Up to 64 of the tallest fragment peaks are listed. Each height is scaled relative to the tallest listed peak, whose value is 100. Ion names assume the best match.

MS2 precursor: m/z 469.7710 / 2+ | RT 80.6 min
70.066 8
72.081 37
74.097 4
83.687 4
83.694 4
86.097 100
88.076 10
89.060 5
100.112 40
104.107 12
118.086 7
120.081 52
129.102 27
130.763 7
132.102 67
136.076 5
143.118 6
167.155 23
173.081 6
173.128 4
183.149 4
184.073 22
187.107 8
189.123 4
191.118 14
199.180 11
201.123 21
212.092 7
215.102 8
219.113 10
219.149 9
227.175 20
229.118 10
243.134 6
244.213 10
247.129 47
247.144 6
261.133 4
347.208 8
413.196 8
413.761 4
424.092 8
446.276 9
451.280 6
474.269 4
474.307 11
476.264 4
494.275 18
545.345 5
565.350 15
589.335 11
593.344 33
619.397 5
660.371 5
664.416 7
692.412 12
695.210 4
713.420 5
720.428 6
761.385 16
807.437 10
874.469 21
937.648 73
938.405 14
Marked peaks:
mz,ion
86.097,immonium L/I
132.102,y1
120.081,immonium F
247.129,y2
72.081,immonium V
593.344,b5
494.275,b4
565.350,a5
191.118,a2
692.412,b6
474.307,int(KFVV)
229.118,y2-H2O
807.437,b7
219.113,b2
219.149,int(FV-CO)
446.276,int(AKFV)
347.208,b3
215.102,int(VD)
187.107,int(VD-CO)
664.416,a6
247.144,int(FV)
720.428,y6
476.264,b4-H2O
Best hit: FAKFVVDL (high, 99%)
Mods: none
Monoisotopic mass: 937.5273 Da
Explained intensity: 52%
Bond coverage: 6 of 7
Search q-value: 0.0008
From protein: 26S proteasome regulatory subunit 7 (PSMC2, P35998)
Position in protein: 118-125
Organism: Homo sapiens
Precursor neutral mass: 937.527 Da
Order not fixed by the main ion series: F1-A2

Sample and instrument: The sample derives from Homo sapiens. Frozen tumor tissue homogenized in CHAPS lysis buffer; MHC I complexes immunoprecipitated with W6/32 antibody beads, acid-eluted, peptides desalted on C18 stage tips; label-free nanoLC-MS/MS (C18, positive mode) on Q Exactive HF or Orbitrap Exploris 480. Recorded for this sample: material: lung tumor tissue; clinical group: non-small cell lung carcinoma; extract: MHC class I immunoprecipitation (W6/32), eluted peptides. A protease was not used on the sample before the peptides were measured.